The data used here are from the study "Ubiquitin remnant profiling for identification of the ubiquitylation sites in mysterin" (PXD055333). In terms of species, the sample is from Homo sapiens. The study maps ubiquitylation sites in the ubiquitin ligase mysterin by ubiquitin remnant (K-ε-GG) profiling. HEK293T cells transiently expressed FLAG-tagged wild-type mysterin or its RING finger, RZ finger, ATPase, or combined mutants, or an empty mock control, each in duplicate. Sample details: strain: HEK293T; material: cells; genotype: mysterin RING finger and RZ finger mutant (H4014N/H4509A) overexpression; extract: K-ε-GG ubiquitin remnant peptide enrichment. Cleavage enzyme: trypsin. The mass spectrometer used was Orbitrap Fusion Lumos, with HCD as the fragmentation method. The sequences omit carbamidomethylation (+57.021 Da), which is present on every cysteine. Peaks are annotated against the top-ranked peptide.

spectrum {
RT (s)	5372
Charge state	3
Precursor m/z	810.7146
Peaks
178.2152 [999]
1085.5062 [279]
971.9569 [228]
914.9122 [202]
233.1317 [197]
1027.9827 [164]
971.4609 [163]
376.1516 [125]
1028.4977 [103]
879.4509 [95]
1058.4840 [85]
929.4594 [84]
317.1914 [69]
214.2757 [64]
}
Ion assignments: {"y6": 929.4594, "y7": 1058.4840, "y13²⁺": 914.9122, "y14²⁺": 971.4609, "y15²⁺": 1027.9827, "y16²⁺": 1085.5062, "b3": 376.1516, "a2": 233.1317, "y14²⁺ iso1": 971.9569}
Possible identities: {"M[Oxidation]LDLLEDFLEHEGYK[GG]YER": "90%"}
PTMs: oxidation on M1 and a diglycine remnant of ubiquitin on K15; Theoretical neutral mass: 2429.1209 Da; Precursor error: +0.4 ppm; Backbone bonds with an ion: 6 of 17; Protein: Chromodomain-helicase-DNA-binding protein 4 (CHD4, Q14839); Protein's organism: Homo sapiens; Neutral mass: 2429.122 Da; Order not shown by the fragments: M1-L2, E6-H11, G13-R18